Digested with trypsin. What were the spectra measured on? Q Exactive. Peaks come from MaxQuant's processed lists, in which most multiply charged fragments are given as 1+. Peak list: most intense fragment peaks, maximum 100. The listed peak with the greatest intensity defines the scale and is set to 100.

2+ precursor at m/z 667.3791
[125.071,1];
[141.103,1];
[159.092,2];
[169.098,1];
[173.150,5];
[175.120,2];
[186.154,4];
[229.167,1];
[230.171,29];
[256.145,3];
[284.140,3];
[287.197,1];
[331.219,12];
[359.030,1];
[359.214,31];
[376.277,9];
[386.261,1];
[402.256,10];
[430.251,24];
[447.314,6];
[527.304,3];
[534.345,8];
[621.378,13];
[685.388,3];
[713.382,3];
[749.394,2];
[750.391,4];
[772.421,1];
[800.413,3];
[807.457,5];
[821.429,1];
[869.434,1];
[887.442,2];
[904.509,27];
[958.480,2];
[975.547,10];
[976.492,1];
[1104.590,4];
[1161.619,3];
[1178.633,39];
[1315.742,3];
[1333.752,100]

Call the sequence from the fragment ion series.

The uncharged mass of the precursor at m/z 667.3791 (2+) is 1332.744 Da.

y ions, from the C-terminus, starting at water plus a proton (19.018):
y1 376.277: +357.259 = K(+229.16)
y2 447.314: +71.037 = A
y3 534.345: +87.031 = S
y4 621.378: +87.033 = S
y5 807.457: +186.079 = W
y6 904.509: +97.052 = P
y7 975.547: +71.038 = A
Between the last y ion and the whole peptide (MH+): 358.20 = E with the terminal +229.16

Stepping through the b ions from the N-terminus, beginning from a proton (1.007):
b1 359.214: +358.207 = E with the terminal +229.16
b2 430.251: +71.037 = A
b3 527.304: +97.053 = P
b4 713.382: +186.078 = W
b5 800.413: +87.031 = S
b6 887.442: +87.029 = S
b7 958.480: +71.038 = A
MH+ minus water minus the last b ion: 357.26 = K(+229.16)

Answer: the peptide is [TMT6plex]-EAPWSSAK[TMT6plex], with calculated mass 1332.744 Da.

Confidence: very high
Labelled peaks:
mz,ion
1333.752,precursor
359.214,b1
230.171,whole tag
904.509,y6
430.251,b2
621.378,y4
331.219,a1
402.256,a2
975.547,y7
376.277,y1
534.345,y3
447.314,y2
807.457,y5
713.382,b4
685.388,a4
800.413,b5
527.304,b3
284.140,int. PW
256.145,int. PW-CO
887.442,b6
958.480,b7
159.092,immonium W
772.421,a5
141.103,int. AP-CO
169.098,int. AP
869.434,b6-H2O